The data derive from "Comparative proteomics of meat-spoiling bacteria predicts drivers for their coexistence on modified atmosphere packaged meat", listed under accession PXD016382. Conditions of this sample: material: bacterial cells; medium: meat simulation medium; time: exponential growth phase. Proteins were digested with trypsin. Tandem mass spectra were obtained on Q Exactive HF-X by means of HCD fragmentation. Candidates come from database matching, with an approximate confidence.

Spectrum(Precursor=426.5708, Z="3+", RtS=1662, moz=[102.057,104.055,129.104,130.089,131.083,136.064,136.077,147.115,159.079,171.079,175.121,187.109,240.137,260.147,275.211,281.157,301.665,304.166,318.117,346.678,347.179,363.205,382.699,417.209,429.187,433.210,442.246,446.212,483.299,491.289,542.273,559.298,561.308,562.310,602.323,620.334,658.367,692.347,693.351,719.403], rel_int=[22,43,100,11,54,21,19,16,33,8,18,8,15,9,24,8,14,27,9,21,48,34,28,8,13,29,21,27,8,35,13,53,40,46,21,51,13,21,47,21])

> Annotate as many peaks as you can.
y1 +K (147.12) | y2 +K (275.21) | y4 +SE (491.29) | y5 +E (620.33) | y6 +V (719.40) | b2 +KM (260.15) | b4 +DA (446.21) | b5 +L (559.30) | b6 +V (658.37) | y1-H2O (129.10) | y1-NH3 (130.09) | y5-H2O (602.32) | y5-H2O(2+) (301.67) | b4-NH3 (429.19) | b5-NH3 (542.27) | a3 (347.18) | internal MDA (318.12) | E immonium (102.06) | M immonium (104.06)

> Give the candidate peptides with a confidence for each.
KMDALVESEKK (prob. 99%)

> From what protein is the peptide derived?
Small ribosomal subunit protein uS19 (rpsS, A0A2R7ZUA7, Carnobacterium divergens), residues 18 to 28.